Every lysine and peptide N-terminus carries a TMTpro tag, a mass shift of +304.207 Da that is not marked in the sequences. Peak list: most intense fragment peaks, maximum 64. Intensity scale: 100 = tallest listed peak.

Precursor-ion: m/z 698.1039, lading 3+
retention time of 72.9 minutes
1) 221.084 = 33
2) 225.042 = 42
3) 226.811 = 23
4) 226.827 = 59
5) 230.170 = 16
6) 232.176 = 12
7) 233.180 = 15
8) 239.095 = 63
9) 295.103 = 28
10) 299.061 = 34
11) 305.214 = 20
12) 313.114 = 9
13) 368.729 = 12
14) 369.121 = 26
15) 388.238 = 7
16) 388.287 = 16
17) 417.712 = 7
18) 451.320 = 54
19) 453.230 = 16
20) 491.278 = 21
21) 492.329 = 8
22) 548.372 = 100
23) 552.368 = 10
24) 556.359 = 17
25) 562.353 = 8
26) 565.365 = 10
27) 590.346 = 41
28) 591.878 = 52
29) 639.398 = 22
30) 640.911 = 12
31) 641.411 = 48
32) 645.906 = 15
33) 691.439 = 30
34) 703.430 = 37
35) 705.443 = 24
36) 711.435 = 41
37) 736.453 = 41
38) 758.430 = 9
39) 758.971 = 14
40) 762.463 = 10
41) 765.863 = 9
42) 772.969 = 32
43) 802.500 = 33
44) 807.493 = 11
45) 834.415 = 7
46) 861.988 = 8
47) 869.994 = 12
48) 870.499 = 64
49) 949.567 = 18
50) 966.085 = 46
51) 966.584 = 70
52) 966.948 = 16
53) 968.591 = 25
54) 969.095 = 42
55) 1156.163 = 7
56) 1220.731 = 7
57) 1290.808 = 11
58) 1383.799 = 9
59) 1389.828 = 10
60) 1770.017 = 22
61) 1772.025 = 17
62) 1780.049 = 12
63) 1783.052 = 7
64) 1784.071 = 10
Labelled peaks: 305.214 -> whole tag, 451.320 -> y1, 491.278 -> b2, 548.372 -> y2, 562.353 -> a3, 590.346 -> b3, 645.906 -> y5²⁺, 691.439 -> b7²⁺, 703.430 -> b4, 711.435 -> y3, 772.969 -> b8²⁺, 802.500 -> b5, 949.567 -> b6, 1290.808 -> y5
Proposed peptides:
  GEVIVFKYPK	secure, 99%
Calculated mass: 2091.2914 Da
Bond coverage: 8 of 9
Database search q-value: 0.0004
Taxon: Bdellovibrio bacteriovorus

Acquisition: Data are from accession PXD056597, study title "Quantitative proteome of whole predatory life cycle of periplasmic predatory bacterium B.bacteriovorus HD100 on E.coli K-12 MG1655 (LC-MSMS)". Organism of origin: Bdellovibrio bacteriovorus HD100. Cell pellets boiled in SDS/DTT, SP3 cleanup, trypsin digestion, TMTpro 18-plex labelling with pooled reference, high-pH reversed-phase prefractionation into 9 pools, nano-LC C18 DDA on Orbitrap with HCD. Experimental condition: strain: HD100 and K-12 MG1655; material: cell pellet; genotype: wild type; medium: Ca/HEPES buffer. The proteins were cleaved with trypsin. Spectra from Orbitrap Fusion Lumos.